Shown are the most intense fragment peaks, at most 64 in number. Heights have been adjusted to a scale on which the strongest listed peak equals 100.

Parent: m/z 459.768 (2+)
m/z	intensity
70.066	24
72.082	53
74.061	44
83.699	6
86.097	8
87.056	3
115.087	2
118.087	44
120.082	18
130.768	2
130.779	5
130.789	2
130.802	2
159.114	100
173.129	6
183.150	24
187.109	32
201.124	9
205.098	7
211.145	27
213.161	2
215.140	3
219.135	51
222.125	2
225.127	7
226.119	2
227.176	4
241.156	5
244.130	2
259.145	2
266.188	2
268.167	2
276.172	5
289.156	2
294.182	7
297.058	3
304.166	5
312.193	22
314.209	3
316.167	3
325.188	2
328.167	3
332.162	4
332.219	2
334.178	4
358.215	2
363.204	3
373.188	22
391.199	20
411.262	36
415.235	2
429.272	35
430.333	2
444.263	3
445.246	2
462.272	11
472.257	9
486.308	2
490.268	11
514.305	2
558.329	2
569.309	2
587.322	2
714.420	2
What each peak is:
70.066  imm(P)
72.082  imm(V)
74.061  imm(T)
86.097  imm(L/I)
118.087  y1
120.082  imm(F)
159.114  a2
183.150  int. PL-28
187.109  b2
201.124  y2-18
205.098  int. FG
211.145  int. PL
215.140  int. LT
219.135  y2
294.182  int. PLT-18
304.166  int. VFG
312.193  int. PLT
314.209  y3-18
316.167  b3-18
332.219  y3
334.178  b3
363.204  a4
373.188  b4-18
391.199  b4
411.262  y4-18
429.272  y4
462.272  a5
472.257  b5-18
490.268  b5
569.309  b6-18
587.322  b6
714.420  y7-18
Best hit: SVFGVPLTV
Confidence: almost certain, 99%
Chemical formula: C44H71N9O12
Cleavages seen: 7 of 8
Protein: Rho GTPase-activating protein 7 (DLC1, Q96QB1)
Observed mass: 917.521 Da
Order not fixed by the main ion series: S1-V2

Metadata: The material is from Homo sapiens. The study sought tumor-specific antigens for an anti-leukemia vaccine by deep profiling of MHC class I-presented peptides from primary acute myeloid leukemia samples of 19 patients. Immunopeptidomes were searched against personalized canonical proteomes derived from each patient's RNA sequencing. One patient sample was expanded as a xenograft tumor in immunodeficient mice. The sample: material: leukemic blasts; clinical group: acute myeloid leukemia; extract: MHC class I peptides. Measurement was carried out with no protease digestion. Recorded on Q Exactive HF.